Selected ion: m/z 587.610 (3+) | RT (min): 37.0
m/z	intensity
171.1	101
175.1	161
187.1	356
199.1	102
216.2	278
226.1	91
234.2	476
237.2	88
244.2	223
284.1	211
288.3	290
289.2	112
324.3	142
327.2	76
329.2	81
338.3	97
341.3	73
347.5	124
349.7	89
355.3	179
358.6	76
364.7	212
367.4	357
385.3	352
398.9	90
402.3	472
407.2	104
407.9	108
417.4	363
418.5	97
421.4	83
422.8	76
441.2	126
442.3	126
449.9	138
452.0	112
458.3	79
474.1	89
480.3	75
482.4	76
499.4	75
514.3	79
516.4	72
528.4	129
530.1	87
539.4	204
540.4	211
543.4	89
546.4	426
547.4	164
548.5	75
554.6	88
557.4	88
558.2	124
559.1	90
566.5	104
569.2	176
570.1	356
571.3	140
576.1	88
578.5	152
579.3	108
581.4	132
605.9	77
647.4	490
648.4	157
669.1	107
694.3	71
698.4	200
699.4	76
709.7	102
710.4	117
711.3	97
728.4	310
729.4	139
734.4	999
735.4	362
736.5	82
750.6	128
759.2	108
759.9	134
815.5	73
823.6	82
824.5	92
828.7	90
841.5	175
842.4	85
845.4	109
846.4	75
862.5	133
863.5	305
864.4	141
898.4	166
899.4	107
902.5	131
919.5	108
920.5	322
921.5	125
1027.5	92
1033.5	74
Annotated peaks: 734.4 (y6); 647.4 (y5); 546.4 (y4); 417.4 (y3); 735.4 (y6 iso1); 920.5 (y8); 728.4 (b6); 863.5 (y7); 288.3 (y2); 216.2 (a2); 244.2 (b2); 364.7 (b6++); 841.5 (b7); 898.4 (b8); 547.4 (y4 iso1); 175.1 (y1); 648.4 (y5 iso1); 864.4 (y7 iso1); 729.4 (b6 iso1); 449.9 (b8++); 528.4 (y4-H2O); 921.5 (y8 iso1); 899.4 (b8 iso1); 418.5 (y3 iso1); 1027.5 (b9); 226.1 (b2-H2O); 842.4 (b7 iso1); 421.4 (b7++); 514.3 (b9++); 480.3 (b4); 1033.5 (y9)
Top hit: NEVHTM[Oxidation]LGQ[Deamidated]STEEIR
Probability correct: 0.98
PTMs: oxidation on M6 and deamidation on Q9
Chemical formula: C71H117N21O29S
Calculated mass: 1759.8047 Da
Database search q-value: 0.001
Neutral mass: 1759.808 Da
Order taken from the database: N1-E2, V3-H4, T5-M6

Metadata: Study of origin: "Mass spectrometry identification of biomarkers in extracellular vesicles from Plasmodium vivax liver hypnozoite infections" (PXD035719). Plasma-derived extracellular vesicles from P. vivax-infected liver-chimeric FRG huHep mice were profiled by proteomics. Mice were uninfected, infected by mosquito bite or intravenous sporozoites, and some were treated with MMV048, tafenoquine or DMSO to enrich latent hypnozoites. The aim is to find parasite proteins in EVs as hypnozoite biomarkers. Conditions of this sample: material: plasma extracellular vesicles. Protease for the digest: trypsin. The peptide ions were fragmented by HCD; the mass spectrometer was Orbitrap Fusion Lumos. Fragment m/z values are accurate only to about 0.5.